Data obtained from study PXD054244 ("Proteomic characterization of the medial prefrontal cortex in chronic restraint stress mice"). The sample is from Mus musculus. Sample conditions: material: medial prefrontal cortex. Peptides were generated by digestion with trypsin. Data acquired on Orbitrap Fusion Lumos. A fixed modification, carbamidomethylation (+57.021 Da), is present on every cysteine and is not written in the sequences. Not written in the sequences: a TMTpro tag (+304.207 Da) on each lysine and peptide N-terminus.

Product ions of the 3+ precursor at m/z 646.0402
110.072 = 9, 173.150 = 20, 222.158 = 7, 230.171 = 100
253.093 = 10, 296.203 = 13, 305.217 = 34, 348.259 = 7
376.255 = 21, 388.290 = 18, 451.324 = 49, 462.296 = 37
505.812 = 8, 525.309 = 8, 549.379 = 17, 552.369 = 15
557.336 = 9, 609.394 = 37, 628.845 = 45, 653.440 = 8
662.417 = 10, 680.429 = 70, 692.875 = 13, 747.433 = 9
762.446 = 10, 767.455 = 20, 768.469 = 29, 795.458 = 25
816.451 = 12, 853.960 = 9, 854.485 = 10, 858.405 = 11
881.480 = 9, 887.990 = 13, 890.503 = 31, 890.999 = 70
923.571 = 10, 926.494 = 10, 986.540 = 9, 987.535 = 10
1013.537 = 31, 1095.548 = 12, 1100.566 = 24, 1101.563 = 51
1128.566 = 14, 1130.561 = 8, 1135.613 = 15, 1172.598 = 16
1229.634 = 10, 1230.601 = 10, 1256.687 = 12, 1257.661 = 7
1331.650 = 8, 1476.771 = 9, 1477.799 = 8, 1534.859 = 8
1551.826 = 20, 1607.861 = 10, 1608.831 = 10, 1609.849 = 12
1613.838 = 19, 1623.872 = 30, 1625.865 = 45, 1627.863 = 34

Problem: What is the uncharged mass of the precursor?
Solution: With 1.00728 as the proton mass, (m/z − 1.00728) × 3 = 1935.099 Da.

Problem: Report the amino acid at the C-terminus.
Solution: Lysine [K].

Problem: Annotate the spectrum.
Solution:
451.324	y1 +K
552.369	y2 +T
609.394	y3 +G
680.429	y4 +A
795.458	y5 +D
926.494	y6 +M
1013.537	y7 +S
1128.566	y8 +D
376.255	b1 +A
923.571	b3 +KD
462.296	b3(2+)
505.812	b4(2+) +S
1256.687	b6 +MD
628.845	b6(2+)
692.875	b8(2+) +AG
662.417	y4-H2O
348.259	a1
305.217	tag ion

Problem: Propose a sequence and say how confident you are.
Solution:
#1 AKDSMDAGTK	almost certain, 99%

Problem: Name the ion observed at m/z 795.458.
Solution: Identity of m/z 795.458: y5 - the last 5 residues (DAGTK), charge 1+.

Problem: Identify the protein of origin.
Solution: Protein FAM136A (Fam136a, Q9CR98), residues 90 to 99.